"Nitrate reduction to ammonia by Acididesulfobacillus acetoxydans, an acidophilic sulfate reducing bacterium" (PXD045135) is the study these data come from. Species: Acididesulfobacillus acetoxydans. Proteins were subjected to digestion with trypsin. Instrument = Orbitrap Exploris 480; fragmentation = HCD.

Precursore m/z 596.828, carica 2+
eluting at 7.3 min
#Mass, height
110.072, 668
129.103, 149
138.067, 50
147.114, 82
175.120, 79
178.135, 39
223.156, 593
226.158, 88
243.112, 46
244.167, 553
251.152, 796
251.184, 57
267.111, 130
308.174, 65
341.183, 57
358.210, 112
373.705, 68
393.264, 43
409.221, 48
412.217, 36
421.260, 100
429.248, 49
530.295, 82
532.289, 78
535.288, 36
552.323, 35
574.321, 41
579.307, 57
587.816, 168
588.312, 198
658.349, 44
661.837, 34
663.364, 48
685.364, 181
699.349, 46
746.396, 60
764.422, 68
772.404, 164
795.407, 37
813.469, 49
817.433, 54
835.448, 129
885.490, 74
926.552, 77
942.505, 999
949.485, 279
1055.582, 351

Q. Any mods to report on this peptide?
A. Modifications to report: none.

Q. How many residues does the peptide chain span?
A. Peptide length = 11 residues.

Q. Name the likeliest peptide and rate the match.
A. HLGINQTANPK, confident

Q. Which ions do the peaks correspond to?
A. 147.11 y1 | 244.17 y2 | 358.21 y3 | 429.25 y4 | 530.30 y5 | 658.35 y6 | 772.40 y7 | 885.49 y8 | 942.51 y9 | 1055.58 y10 | 251.15 b2 | 308.17 b3 | 421.26 b4 | 663.36 b6 | 764.42 b7 | 835.45 b8 | 949.49 b9 | 129.10 y1-H2O | 226.16 y2-H2O | 341.18 y3-NH3 | 412.22 y4-NH3 | 746.40 b7-H2O | 373.71 b7-H2O++ | 817.43 b8-H2O | 409.22 b8-H2O++ | 223.16 a2 | 393.26 a4 | 587.82 parent-H2O++ | 588.31 parent-NH3++ | 243.11 internal-NQ | 110.07 immonium H